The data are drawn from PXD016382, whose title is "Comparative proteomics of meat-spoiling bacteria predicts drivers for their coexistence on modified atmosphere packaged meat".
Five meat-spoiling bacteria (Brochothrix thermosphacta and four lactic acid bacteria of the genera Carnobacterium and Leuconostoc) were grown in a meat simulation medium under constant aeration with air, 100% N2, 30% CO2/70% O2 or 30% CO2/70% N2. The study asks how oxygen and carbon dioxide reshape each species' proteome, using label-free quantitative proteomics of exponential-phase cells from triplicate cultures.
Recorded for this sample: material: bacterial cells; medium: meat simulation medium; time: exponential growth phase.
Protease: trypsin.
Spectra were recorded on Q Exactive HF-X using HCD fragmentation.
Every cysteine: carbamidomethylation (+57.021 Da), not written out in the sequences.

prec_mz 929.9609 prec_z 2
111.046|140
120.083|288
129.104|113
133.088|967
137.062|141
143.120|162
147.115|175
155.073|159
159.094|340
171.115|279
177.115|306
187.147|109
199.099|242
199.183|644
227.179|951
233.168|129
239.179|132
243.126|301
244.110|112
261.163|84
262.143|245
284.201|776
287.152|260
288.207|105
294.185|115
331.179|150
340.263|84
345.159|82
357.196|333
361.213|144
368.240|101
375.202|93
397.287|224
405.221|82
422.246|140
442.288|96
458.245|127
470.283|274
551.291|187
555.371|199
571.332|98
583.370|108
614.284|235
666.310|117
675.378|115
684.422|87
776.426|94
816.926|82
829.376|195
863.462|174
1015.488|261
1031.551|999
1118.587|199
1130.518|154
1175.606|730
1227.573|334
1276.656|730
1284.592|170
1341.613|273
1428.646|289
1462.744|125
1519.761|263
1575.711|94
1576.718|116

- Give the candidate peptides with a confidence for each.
  GIIFSGGPN(+0.98)SVYDEGAFK 99%

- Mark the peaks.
  b3 = 284.20, y11 = 1227.57, y14 = 1428.65, imm F = 120.08, b2 = 171.12, y13 = 1341.61, y9 = 1015.49, y11²⁺ = 614.28, y5 = 551.29, y1 = 147.12, y12 = 1284.59, a2 = 143.12, y10 = 1130.52, y4 = 422.25, y15+i = 1576.72, y2 = 294.19, y1-H2O = 129.10, y15 = 1575.71, y4-NH3 = 405.22

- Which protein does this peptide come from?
  GMP synthase [glutamine-hydrolyzing] (guaA, A0A5F0MV55, Carnobacterium divergens), residues 50 to 67.